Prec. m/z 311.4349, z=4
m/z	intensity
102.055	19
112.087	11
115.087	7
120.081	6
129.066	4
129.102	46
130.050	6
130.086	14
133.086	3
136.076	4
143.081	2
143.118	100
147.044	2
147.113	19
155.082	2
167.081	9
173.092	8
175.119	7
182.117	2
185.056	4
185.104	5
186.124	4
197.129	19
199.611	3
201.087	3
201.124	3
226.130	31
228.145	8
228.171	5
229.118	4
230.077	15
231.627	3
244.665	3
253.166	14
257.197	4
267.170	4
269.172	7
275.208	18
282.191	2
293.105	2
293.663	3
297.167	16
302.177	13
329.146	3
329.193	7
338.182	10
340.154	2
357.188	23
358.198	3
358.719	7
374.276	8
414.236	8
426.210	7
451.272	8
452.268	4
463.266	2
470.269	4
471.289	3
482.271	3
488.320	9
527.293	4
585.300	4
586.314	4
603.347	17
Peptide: (cam)-LRAEIDNVKK - possible; or LRAE(cam)IDNVKK - unlikely
Precursor neutral mass: 1241.710 Da
Fragment assignments, assuming the first: 102.055 (immonium E), 112.087 (immonium R-NH3), 129.102 (y1-H2O), 130.086 (y1-NH3), 143.118 (a1), 147.113 (y1), 244.665 (y4 2+), 257.197 (y2-H2O), 275.208 (y2), 293.663 (y5-NH3 2+), 302.177 (y5 2+), 329.146 (DNV internal), 357.188 (RAE internal), 358.719 (y6 2+), 374.276 (y3), 414.236 (y7-H2O 2+), 470.269 (RAEI internal), 471.289 (y4-NH3), 488.320 (y4), 527.293 (b4), 603.347 (y5)

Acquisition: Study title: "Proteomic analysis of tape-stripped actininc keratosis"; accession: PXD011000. The sample was obtained from Homo sapiens. Sample conditions: material: skin stratum corneum (tape strip); clinical group: normal skin. The proteins were cleaved with trypsin. The instrument in this experiment was Q Exactive; ions were fragmented by HCD.